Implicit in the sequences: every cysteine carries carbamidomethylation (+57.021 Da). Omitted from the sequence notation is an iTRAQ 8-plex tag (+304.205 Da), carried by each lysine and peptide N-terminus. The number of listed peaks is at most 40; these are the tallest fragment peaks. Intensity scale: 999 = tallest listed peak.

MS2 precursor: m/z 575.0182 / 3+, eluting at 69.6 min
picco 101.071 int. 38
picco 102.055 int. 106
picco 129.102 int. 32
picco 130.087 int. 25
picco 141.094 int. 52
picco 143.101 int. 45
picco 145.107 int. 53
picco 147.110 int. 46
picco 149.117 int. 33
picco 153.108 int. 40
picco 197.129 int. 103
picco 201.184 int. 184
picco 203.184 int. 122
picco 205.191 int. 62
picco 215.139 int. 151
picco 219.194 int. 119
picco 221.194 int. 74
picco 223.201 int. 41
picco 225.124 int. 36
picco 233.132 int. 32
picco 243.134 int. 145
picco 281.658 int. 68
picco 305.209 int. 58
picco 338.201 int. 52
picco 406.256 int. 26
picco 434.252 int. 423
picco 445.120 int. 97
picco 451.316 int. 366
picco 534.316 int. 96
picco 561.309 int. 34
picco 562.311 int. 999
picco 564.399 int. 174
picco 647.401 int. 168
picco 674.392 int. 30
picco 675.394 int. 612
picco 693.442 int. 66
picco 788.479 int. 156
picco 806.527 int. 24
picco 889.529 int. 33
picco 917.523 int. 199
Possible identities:
  EQIIELELK (secure)
PTMs: only the fixed ones
Chemical formula: C64[13C]14H135N17[15N]2O23
Error: -3.5 ppm
Matched intensity: 74%
Bonds covered: 8 of 8
Stretches of unproven order: none
Labelled peaks: 562.31 [b2], 675.39 [b3], 434.25 [b1], 451.32 [y1], 917.52 [b5], 564.40 [y2], 647.40 [a3], 788.48 [b4], 215.14 [int IE-CO], 243.13 [int IE], 102.06 [E immonium], 534.32 [a2], 693.44 [y3], 305.21 [tag ion], 101.07 [Q immonium], 225.12 [int IE-H2O], 889.53 [a5], 406.26 [a1], 806.53 [y4]

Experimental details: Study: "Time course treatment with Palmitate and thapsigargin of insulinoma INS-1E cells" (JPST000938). The sample was prepared from Rattus rattus. Sample conditions: material: INS-1E insulinoma cells; strain: INS-1E. Proteins were subjected to digestion with trypsin. Instrument = LTQ Orbitrap Velos; fragmentation = HCD.